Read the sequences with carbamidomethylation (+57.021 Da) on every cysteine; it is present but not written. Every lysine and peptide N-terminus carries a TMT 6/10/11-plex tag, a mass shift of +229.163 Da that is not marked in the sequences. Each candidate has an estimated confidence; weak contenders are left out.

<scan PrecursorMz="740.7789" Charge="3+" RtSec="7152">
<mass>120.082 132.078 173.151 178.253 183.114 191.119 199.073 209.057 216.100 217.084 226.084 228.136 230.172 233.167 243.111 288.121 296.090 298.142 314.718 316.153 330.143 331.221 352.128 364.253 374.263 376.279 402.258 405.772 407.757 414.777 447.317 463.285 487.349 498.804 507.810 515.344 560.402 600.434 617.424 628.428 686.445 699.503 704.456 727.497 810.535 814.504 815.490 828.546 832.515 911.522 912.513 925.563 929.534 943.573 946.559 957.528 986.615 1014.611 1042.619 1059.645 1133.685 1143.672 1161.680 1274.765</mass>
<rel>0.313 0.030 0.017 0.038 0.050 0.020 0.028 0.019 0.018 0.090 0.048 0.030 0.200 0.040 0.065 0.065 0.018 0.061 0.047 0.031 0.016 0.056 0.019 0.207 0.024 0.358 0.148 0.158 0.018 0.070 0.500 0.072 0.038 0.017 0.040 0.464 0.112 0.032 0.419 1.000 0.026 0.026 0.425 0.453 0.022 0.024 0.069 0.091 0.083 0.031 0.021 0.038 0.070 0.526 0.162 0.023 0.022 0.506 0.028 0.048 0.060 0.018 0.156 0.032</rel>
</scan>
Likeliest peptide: TALLVTDAFLNQSGLAK
Reliability: 0.99
Other contenders: none close
PTMs: only the fixed ones
Elemental formula: C95[13C]8H172N22[15N]2O29
Calculated monoisotopic mass: 2219.2931 Da
Precursor mass error: +9.8 ppm
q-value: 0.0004
Source protein: Iron-containing alcohol dehydrogenase (Dhaf_0514, B8FUT5)
Species: Desulfitobacterium hafniense
Observed mass: 2219.315 Da
Stretches of unproven order: none
Fragment assignments: 120.08 (immonium F), 199.07 (TD-H2O internal), 216.10 (QS internal), 217.08 (TD internal), 228.14 (LN internal), 230.17 (cleaved tag), 243.11 (NQ internal), 288.12 (TDA internal), 298.14 (VTD-H2O internal), 316.15 (VTD internal), 330.14 (NQS internal), 331.22 (b1), 374.26 (a2), 376.28 (y1), 402.26 (b2), 407.76 (y6-H2O^2+), 447.32 (y2), 487.35 (a3), 515.34 (b3), 560.40 (y3), 600.43 (a4), 617.42 (y4), 628.43 (b4), 686.45 (y5-H2O), 699.50 (a5), 704.46 (y5), 727.50 (b5), 810.54 (b6-H2O), 814.50 (y6-H2O), 815.49 (y6-NH3), 828.55 (b6), 832.52 (y6), 925.56 (b7-H2O), 929.53 (y7-NH3), 943.57 (b7), 946.56 (y7), 986.62 (a8), 1014.61 (b8), 1042.62 (y8-NH3), 1059.65 (y8), 1133.69 (a9), 1143.67 (b9-H2O), 1161.68 (b9), 1274.77 (b10)

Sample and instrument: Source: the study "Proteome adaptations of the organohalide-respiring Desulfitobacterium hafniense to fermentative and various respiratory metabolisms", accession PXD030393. In terms of species, the sample is from Desulfitobacterium hafniense DCB-2. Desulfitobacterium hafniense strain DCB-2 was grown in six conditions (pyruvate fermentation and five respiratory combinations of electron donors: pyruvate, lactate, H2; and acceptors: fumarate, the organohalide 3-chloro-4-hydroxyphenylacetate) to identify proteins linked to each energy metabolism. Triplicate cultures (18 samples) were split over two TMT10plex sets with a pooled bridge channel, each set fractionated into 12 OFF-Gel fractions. Sample conditions: strain: DCB-2; material: cells; extract: OFF-Gel peptide fraction; fraction: 06. Protease: trypsin. Instrument: Orbitrap Fusion Lumos; fragmentation: HCD.